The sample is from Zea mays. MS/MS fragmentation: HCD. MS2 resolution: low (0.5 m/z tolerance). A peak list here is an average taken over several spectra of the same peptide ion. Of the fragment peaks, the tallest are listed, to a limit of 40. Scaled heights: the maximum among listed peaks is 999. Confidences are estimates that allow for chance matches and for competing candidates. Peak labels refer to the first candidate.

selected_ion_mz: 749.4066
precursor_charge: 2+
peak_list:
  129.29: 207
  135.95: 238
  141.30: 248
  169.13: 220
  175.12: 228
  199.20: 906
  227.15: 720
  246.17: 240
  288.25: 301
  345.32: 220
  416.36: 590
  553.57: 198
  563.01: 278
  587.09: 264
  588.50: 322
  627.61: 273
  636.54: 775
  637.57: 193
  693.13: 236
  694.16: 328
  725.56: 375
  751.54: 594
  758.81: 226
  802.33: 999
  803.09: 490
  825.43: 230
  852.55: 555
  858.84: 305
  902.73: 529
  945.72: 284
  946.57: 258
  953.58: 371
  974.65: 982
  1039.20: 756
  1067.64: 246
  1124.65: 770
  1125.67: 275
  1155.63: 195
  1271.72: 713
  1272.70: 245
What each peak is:
199.20	a2
636.54	y11^2
1124.65	y10
227.15	b2
1271.72	y11
751.54	y6
416.36	y3
852.55	y7
953.58	y8
588.50	y5
563.01	y10^2
1125.67	y10 13C
627.61	y11-H2O^2
1067.64	y9
1272.70	y11 13C
135.95	immonium Y
693.13	y12^2
Call: LLFGNTTYGDLRK
Posterior probability: 99%
Modified residues: none | Elemental formula: C68H108N18O20 | Calculated mass: 1496.7987 Da | Share of listed intensity explained: 49% | Protein: Probable bifunctional methylthioribulose-1-phosphate dehydratase/enolase-phosphatase E1 (B4G0F3) | Residues: 425-437